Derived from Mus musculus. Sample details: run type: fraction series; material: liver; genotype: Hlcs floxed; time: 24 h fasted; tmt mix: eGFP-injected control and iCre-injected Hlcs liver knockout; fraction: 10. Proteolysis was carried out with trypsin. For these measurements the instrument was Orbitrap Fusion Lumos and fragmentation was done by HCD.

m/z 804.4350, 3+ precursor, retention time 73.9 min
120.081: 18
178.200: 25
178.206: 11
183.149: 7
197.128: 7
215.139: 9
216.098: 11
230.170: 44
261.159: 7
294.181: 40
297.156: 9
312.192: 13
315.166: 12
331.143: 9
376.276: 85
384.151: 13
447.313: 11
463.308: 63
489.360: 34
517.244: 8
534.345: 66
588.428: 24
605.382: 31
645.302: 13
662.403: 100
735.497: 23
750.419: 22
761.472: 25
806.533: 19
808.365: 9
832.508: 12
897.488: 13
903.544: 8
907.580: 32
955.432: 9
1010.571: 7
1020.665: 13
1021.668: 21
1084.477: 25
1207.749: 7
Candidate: VSQMAQYFEPLTLAAVGAASK(+229.16) (99%)
Modifications: a TMT 6/10/11-plex tag on K21
Chemical formula: C106[13C]4H176N25[15N]O32S
Calculated monoisotopic mass: 2410.2769 Da
Explained intensity: 68%
Bond coverage: 14 of 20
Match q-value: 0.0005
Protein match: Talin-1 (Tln1, P26039)
Residues whose order the peaks leave open: V1-Q3, M4-A5, P10-L13
Marked peaks: 662.40 -> y5; 376.28 -> y1; 534.35 -> y3; 463.31 -> y2; 230.17 -> cleaved tag; 294.18 -> internal PLT-18; 605.38 -> y4; 761.47 -> y6; 1084.48 -> b9; 120.08 -> imm. F; 312.19 -> internal PLT; 645.30 -> b6; 315.17 -> b3; 832.51 -> y7; 216.10 -> internal SQ; 215.14 -> internal LT; 955.43 -> b8; 808.37 -> b7; 331.14 -> internal QMA; 297.16 -> b3-18; 903.54 -> y8; 517.24 -> b5; 197.13 -> internal LT-18